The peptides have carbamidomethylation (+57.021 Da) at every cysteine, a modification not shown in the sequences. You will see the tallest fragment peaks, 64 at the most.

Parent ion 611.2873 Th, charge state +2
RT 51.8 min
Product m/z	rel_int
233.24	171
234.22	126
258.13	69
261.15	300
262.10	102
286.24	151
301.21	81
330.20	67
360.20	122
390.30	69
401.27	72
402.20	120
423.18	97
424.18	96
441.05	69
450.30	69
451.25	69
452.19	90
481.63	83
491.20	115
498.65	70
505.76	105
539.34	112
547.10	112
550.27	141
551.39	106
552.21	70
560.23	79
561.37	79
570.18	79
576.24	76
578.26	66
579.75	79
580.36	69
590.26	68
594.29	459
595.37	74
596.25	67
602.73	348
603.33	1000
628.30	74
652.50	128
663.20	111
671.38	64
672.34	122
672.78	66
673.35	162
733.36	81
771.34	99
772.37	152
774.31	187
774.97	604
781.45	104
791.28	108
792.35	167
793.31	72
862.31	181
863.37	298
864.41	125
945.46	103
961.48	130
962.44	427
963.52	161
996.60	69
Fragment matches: 547.10 y5; 791.28 y7 +ED; 862.31 y8 +A; 961.48 y9 +V; 261.15 b2 +FL; 360.20 b3 +V; 560.23 b5 +AE; 774.31 y7-NH3; 233.24 a2; 602.73 precursor-H2O²⁺
Putative peptide: FLVAEDGEGER [99%]
Modifications: none
Chemical formula: C52H80N14O20
Calculated mass: 1220.5673 Da
Precursor mass error: -6.0 ppm
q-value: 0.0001
Protein match: N-acetyltransferase domain-containing protein (AB1Y20_019617, A0AB34JSV1)
Protein positions: 72-82
Neutral mass: 1220.560 Da

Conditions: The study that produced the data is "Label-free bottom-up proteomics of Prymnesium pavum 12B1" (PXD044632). The sample material stems from Prymnesium parvum. Sample details: strain: 12B1; material: lyophilized cell pellet; extract: tryptic peptides (urea/SDS lysate). Proteins were proteolysed with trypsin. Fragment spectra were generated by CID and measured on Orbitrap Fusion. Fragments were measured at unit resolution, so match them within 0.5 m/z.